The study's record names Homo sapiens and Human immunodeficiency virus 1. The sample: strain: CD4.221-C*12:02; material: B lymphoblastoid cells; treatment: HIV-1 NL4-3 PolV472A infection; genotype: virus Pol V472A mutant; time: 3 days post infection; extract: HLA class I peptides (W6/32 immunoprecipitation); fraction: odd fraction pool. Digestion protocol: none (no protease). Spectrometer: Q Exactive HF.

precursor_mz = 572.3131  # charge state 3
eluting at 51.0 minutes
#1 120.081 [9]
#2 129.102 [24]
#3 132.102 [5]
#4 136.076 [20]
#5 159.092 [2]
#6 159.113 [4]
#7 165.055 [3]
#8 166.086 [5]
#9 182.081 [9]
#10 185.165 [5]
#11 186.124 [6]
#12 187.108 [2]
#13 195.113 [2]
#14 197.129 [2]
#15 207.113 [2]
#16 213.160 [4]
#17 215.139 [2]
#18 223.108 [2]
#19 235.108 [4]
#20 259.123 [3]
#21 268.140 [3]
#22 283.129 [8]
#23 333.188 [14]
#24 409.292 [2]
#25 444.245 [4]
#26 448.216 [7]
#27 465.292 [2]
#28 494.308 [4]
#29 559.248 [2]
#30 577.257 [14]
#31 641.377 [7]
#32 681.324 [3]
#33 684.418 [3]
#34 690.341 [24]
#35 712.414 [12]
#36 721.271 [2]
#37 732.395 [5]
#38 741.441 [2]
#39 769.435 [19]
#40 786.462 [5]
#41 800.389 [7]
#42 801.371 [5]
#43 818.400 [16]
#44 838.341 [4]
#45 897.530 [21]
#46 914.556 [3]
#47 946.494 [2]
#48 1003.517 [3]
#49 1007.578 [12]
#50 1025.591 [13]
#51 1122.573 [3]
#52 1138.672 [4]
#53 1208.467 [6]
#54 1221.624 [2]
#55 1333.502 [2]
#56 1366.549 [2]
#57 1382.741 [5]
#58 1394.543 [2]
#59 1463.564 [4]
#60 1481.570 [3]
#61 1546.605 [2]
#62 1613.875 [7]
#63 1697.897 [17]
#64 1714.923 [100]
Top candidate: [-17.0265]-QRLIFAGKQLEDGRT
Posterior probability: 0.99
Could also be: n/a
Modifications: cyclisation to pyroglutamate on the N-terminus; Chemical formula: C75H123N23O23; Calculated mass: 1713.9162 Da; Mass error: +0.7 ppm; Bonds covered: 10 of 14; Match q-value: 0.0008; Neutral mass: 1713.917 Da
Annotated peaks:
#1 120.081 [9] immonium F
#2 129.102 [24] none
#3 132.102 [5] none
#4 136.076 [20] none
#5 159.092 [2] none
#6 159.113 [4] none
#7 165.055 [3] none
#8 166.086 [5] none
#9 182.081 [9] none
#10 185.165 [5] none
#11 186.124 [6] int(GK)
#12 187.108 [2] none
#13 195.113 [2] none
#14 197.129 [2] none
#15 207.113 [2] none
#16 213.160 [4] none
#17 215.139 [2] none
#18 223.108 [2] none
#19 235.108 [4] none
#20 259.123 [3] none
#21 268.140 [3] b2
#22 283.129 [8] none
#23 333.188 [14] y3
#24 409.292 [2] none
#25 444.245 [4] none
#26 448.216 [7] y4
#27 465.292 [2] none
#28 494.308 [4] b4
#29 559.248 [2] y5-H2O
#30 577.257 [14] y5
#31 641.377 [7] b5
#32 681.324 [3] none
#33 684.418 [3] a6
#34 690.341 [24] y6
#35 712.414 [12] b6
#36 721.271 [2] none
#37 732.395 [5] none
#38 741.441 [2] a7
#39 769.435 [19] b7
#40 786.462 [5] none
#41 800.389 [7] y7-H2O
#42 801.371 [5] y7-NH3
#43 818.400 [16] y7
#44 838.341 [4] none
#45 897.530 [21] b8
#46 914.556 [3] none
#47 946.494 [2] y8
#48 1003.517 [3] y9
#49 1007.578 [12] b9-H2O
#50 1025.591 [13] b9
#51 1122.573 [3] none
#52 1138.672 [4] b10
#53 1208.467 [6] none
#54 1221.624 [2] y11
#55 1333.502 [2] none
#56 1366.549 [2] none
#57 1382.741 [5] b12
#58 1394.543 [2] none
#59 1463.564 [4] none
#60 1481.570 [3] none
#61 1546.605 [2] none
#62 1613.875 [7] none
#63 1697.897 [17] none
#64 1714.923 [100] parent